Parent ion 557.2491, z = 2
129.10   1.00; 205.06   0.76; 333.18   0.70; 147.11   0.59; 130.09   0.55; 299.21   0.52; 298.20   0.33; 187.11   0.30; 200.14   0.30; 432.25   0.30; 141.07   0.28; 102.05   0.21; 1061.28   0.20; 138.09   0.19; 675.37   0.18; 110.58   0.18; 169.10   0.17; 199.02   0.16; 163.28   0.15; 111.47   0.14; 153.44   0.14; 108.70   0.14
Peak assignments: 147.11 [y1 +K], 333.18 [y3 +GE], 432.25 [y4 +V], 675.37 [y7 +GSV], 205.06 [b2 +M(ox)G], 129.10 [y1-H2O], 130.09 [y1-NH3], 141.07 [b2-CH4SO], 169.10 [internal-SV-H2O], 187.11 [internal-SV], 102.05 [imm. E]
First choice: M(ox)GSM(ox)GSVVGEK, near certain
PTMs: oxidation on M1 and oxidation on M4; Theoretical neutral mass: 1112.4842 Da; Precursor error: -0.5 ppm; Intensity explained: 67%; Cleavages seen: 5 of 10; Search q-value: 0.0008; Organism: Bacillus subtilis; Order taken from the database: M1-G2, S3-M4, G5-V7, G9-E10

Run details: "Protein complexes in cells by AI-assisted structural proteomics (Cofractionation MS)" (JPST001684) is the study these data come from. Sampled organism(s): Bacillus subtilis subsp. subtilis str. 168. Experimental condition: strain: 168. Digestion enzyme: trypsin. MS/MS acquired on Q Exactive.